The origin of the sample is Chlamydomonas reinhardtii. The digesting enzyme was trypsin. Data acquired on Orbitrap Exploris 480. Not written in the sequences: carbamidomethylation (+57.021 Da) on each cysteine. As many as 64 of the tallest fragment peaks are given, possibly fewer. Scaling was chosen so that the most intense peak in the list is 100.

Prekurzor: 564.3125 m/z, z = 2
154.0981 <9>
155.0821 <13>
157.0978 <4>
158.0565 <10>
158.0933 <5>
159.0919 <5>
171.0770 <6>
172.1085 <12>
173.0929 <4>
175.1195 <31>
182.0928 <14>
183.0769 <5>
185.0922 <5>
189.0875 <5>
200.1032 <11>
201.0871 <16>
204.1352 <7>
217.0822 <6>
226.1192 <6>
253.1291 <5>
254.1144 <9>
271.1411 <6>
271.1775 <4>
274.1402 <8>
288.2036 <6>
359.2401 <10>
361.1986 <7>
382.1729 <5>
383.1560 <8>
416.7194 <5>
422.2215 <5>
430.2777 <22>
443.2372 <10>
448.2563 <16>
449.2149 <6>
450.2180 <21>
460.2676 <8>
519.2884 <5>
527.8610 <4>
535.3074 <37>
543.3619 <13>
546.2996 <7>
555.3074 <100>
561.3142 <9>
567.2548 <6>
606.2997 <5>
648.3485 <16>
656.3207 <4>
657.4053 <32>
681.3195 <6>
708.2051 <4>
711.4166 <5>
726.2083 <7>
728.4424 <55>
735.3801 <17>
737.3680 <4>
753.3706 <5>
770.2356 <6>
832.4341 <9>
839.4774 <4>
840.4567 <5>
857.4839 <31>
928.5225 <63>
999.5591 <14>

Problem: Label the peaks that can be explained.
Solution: 175.1195 is y1 +R, 288.2036 is y2 +L, 359.2401 is y3 +A, 430.2777 is y4 +A, 543.3619 is y5 +L, 657.4053 is y6 +N, 728.4424 is y7 +A, 857.4839 is y8 +E, 928.5225 is y9 +A, 999.5591 is y10 +A, 200.1032 is b2 +QA, 271.1411 is b3 +A, 158.0933 is y1-NH3, 271.1775 is y2-NH3, 711.4166 is y7-NH3, 839.4774 is y8-H2O, 840.4567 is y8-NH3, 182.0928 is b2-H2O, 183.0769 is b2-NH3, 253.1291 is b3-H2O, 254.1144 is b3-NH3, 382.1729 is b4-H2O, 383.1560 is b4-NH3, 567.2548 is b6-H2O, 681.3195 is b7-NH3, 172.1085 is a2, 555.3074 is precursor-H2O++, 173.0929 is internal AE-CO, 201.0871 is internal AE

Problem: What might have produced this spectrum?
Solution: QAAEANLAALR, near certain

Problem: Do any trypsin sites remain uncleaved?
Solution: None.

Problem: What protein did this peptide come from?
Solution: Uncharacterized protein (CHLRE_06g278255v5, A0A2K3DPC8), residues 841 to 851.